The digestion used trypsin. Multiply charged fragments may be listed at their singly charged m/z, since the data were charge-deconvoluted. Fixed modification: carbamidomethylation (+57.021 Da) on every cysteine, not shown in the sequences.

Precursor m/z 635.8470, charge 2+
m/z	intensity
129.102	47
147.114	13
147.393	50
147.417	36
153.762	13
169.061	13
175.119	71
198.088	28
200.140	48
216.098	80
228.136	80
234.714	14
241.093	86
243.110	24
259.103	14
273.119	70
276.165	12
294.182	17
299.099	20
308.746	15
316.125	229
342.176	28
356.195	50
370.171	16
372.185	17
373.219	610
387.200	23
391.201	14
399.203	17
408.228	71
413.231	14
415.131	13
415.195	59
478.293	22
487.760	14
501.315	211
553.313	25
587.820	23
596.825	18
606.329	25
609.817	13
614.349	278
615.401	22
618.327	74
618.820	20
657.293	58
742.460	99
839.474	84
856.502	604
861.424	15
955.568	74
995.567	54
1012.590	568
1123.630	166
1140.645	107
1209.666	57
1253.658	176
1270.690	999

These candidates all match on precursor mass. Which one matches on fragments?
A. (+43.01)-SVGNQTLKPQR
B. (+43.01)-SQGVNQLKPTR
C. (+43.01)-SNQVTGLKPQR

B

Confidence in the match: 0.90
Ion assignments: y1 = 175.12, b2-H2O = 241.09, NQ internal = 243.11, b2 = 259.10, y2 = 276.17, b3-NH3 = 299.10, b3 = 316.13, VNQ internal = 342.18, y3-NH3 = 356.20, y3 = 373.22, a4 = 387.20, b4 = 415.20, y8^2 = 478.29, y4 = 501.32, b6 = 657.29, y6 = 742.46, y7-NH3 = 839.47, y7 = 856.50, y8 = 955.57, y9-NH3 = 995.57, y9 = 1012.59, y10-NH3 = 1123.63, y10 = 1140.65, parent = 1270.69